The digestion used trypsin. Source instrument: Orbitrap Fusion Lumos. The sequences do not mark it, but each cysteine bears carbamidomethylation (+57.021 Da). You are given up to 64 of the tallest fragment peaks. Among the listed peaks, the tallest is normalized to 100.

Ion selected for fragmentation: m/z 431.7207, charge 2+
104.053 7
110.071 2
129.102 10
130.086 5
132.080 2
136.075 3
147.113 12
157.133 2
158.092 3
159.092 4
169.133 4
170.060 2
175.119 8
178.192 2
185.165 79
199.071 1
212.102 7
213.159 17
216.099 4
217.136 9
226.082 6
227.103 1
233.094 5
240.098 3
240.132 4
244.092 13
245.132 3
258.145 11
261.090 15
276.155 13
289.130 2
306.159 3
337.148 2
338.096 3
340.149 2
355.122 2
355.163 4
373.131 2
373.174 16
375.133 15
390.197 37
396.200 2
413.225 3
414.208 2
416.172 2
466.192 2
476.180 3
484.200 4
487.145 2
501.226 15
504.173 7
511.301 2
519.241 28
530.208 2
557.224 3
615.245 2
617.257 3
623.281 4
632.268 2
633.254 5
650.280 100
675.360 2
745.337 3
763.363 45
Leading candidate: VLMENEK
Match confidence: 0.99
Modifications: none
Elemental formula: C36H63N9O13S
Calculated monoisotopic mass: 861.4266 Da
Error: +0.3 ppm
Bonds covered: 6 of 6
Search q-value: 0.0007
Residues the ladder does not order: none
Ions assigned: M immonium = 104.053, y1-H2O = 129.102, y1-NH3 = 130.086, y1 = 147.113, a2 = 185.165, b2 = 213.159, internal EN-CO = 216.099, internal LM-CO = 217.136, internal EN-H2O = 226.082, internal ME-CO = 233.094, internal EN = 244.092, internal LM = 245.132, y2-H2O = 258.145, internal ME = 261.090, y2 = 276.155, y3-NH3 = 373.174, internal MEN = 375.133, y3 = 390.197, y4-H2O = 501.226, internal MENE = 504.173, y4 = 519.241, y5-H2O = 632.268, y5-NH3 = 633.254, y5 = 650.280, y6 = 763.363